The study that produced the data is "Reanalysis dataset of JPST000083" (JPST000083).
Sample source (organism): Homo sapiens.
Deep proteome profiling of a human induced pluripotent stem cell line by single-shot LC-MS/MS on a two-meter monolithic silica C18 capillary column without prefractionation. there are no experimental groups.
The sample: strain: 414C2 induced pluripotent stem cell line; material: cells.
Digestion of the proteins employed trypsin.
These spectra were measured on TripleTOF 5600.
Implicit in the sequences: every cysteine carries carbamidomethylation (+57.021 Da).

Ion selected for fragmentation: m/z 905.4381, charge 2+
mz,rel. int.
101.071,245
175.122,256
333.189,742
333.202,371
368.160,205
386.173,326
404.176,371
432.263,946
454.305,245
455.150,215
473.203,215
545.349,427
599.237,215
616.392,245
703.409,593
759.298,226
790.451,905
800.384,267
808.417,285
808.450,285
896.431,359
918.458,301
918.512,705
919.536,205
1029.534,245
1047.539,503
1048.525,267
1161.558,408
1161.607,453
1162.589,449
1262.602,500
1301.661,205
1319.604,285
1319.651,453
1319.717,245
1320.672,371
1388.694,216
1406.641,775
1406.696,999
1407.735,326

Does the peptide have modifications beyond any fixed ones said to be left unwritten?
No modifications to list.

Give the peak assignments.
175.122 [y1], 333.189 [y3], 432.263 [y4], 545.349 [y5], 616.392 [y6], 703.409 [y7], 790.451 [y8], 918.512 [y9], 1047.539 [y10], 1161.607 [y11], 1319.651 [y13], 1406.696 [y14], 404.176 [b4], 1029.534 [y10-18], 1301.661 [y13-18], 1388.694 [y14-18], 386.173 [b4-18], 473.203 [b5-18], 896.431 [parent-18(2+)], 101.071 [imm Q]

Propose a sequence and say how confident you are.
SSQTSGTNEQSSAIVSAR
Assignment confidence: very strong
Alternatives: none in contention

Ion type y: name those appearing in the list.
y1, y3, y4, y5, y6, y7, y8, y9, y10, y11, y13 and y14.

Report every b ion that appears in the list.
b4.

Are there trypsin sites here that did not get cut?
No missed sites.

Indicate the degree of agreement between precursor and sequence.
m/z calculated: 905.4323. Resulting error: +6.4 ppm.